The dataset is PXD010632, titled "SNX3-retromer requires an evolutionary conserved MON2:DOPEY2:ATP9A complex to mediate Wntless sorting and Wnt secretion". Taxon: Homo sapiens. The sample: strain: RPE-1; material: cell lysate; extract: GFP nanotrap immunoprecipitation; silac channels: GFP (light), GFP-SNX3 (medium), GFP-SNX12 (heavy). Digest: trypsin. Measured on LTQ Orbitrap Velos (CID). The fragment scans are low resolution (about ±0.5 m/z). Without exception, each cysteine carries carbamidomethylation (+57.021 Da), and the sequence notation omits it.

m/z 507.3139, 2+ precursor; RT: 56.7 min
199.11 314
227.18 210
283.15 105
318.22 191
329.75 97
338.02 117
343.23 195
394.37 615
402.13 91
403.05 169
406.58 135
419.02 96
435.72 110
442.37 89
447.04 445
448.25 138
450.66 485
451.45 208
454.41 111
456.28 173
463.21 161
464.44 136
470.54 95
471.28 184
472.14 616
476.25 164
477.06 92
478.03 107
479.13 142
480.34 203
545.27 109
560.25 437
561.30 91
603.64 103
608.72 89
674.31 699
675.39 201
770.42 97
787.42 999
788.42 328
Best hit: ILLNIEHR[+6.0201] 99%
Modified residues: a heavy SILAC label on R8
Share of listed intensity explained: 57%
Bonds covered: 6 of 7
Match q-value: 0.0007
Protein match: Serine/threonine-protein kinase mTOR (MTOR, P42345)
Location: 2259-2266
Species: Homo sapiens
Explained peaks: 199.11: a2, 227.18: b2, 318.22: y2, 394.37: y6^2, 447.04: y3, 450.66: y7^2, 454.41: b4, 560.25: y4, 561.30: y4 13C, 674.31: y5, 675.39: y5 13C, 770.42: y6-17, 787.42: y6, 788.42: y6 13C